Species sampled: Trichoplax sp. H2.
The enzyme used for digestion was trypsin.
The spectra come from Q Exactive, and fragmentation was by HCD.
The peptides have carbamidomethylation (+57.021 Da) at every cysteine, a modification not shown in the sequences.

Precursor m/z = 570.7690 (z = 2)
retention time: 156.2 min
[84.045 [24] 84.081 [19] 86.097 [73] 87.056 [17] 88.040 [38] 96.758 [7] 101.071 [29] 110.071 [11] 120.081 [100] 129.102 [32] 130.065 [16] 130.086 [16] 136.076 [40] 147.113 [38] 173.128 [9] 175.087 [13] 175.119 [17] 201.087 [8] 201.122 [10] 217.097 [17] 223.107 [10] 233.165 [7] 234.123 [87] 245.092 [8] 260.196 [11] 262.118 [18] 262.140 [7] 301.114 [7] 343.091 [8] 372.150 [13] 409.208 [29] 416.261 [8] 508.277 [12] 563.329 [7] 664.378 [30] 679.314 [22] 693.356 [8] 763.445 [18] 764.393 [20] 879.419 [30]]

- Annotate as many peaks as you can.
  147.113: y1+ +K; 262.140: y2+ +D; 409.208: y3+ +F; 508.277: y4+ +V; 693.356: y6+ +NA; 764.393: y7+ +A; 879.419: y8+ +D; 262.118: b2+ +NF; 129.102: y1-H2O+; 130.086: y1-NH3+; 245.092: b2-NH3+; 87.056: a1+; 234.123: a2+; 301.114: internal DAN; 372.150: internal DANA; 84.081: imm(K-NH3); 88.040: imm(D); 120.081: imm(F)

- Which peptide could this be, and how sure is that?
  NFDANAVFDK, 99%
Probably mixed in: YSQVTFGLAR/2 at m/z 571.30, with 175.119: y1+; 416.261: y4+; 563.329: y5+; 664.378: y6+; 763.445: y7+